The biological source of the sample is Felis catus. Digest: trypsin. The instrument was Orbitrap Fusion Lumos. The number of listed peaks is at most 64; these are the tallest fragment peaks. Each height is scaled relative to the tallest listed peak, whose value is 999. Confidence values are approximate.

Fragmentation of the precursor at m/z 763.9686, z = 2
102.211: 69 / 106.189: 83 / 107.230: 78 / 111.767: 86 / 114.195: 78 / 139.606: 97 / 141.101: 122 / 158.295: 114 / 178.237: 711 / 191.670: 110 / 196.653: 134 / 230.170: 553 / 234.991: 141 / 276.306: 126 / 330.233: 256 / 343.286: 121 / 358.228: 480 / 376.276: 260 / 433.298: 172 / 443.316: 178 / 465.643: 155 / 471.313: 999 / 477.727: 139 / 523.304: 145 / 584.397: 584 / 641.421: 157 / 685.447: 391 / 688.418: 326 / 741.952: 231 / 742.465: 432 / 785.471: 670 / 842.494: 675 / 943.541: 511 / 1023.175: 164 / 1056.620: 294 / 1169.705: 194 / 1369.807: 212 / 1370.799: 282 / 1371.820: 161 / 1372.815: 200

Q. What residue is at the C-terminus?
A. Lysine, symbol K.

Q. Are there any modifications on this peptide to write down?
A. Yes; a TMT 6/10/11-plex tag on the N-terminus and a TMT 6/10/11-plex tag on K12.

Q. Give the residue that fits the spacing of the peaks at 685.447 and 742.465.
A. Between the peaks lies a gap of 57.018, matching glycine (G), for which the residue mass is 57.021.

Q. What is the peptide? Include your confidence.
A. (+229.16)-GAILTGPPGTGK(+229.16) [secure]

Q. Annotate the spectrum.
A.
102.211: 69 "?" / 106.189: 83 "?" / 107.230: 78 "?" / 111.767: 86 "?" / 114.195: 78 "?" / 139.606: 97 "?" / 141.101: 122 "?" / 158.295: 114 "?" / 178.237: 711 "?" / 191.670: 110 "?" / 196.653: 134 "?" / 230.170: 553 "intact tag" / 234.991: 141 "?" / 276.306: 126 "?" / 330.233: 256 "a(2)+" / 343.286: 121 "?" / 358.228: 480 "b(2)+" / 376.276: 260 "y(1)+" / 433.298: 172 "y(2)+" / 443.316: 178 "a(3)+" / 465.643: 155 "?" / 471.313: 999 "b(3)+" / 477.727: 139 "?" / 523.304: 145 "?" / 584.397: 584 "b(4)+" / 641.421: 157 "?" / 685.447: 391 "b(5)+" / 688.418: 326 "y(5)+" / 741.952: 231 "?" / 742.465: 432 "b(6)+" / 785.471: 670 "y(6)+" / 842.494: 675 "y(7)+" / 943.541: 511 "y(8)+" / 1023.175: 164 "?" / 1056.620: 294 "y(9)+" / 1169.705: 194 "y(10)+" / 1369.807: 212 "?" / 1370.799: 282 "?" / 1371.820: 161 "?" / 1372.815: 200 "?"

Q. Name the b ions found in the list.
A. b2, b3, b4, b5 and b6.

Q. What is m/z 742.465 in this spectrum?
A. The peak at m/z 742.465 is b(6)+: the first 6 residues (GAILTG), charge 1+.